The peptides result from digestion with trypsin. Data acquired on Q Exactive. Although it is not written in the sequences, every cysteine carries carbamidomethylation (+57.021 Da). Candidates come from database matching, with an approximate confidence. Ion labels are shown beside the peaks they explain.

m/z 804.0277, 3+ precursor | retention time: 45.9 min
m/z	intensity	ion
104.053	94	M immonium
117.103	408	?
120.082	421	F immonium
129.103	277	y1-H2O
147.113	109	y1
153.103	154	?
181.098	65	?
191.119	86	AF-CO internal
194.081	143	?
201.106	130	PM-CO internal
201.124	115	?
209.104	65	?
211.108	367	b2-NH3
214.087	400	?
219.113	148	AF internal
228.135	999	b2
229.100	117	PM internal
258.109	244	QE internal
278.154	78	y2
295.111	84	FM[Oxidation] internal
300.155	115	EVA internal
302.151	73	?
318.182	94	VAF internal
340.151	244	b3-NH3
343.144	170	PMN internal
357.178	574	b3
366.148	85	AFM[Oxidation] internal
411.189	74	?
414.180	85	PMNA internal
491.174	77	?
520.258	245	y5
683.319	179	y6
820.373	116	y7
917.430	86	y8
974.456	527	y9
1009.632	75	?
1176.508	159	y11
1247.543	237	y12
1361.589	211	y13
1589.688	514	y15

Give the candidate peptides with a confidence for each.
VQEVAFM[Oxidation]PMNASDGPHYGANMK [0.98]

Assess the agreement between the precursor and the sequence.
Computed m/z 804.0257, giving +2.5 ppm error.

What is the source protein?
34 kDa membrane antigen (tpd, A0A0B7H054, Treponema phagedenis), residues 133 to 154.

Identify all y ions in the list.
y1, y2, y5, y6, y7, y8, y9, y11, y12, y13 and y15.

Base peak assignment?
m/z 228.135 is due to b2, that is, the first 2 residues (VQ), charge 1+.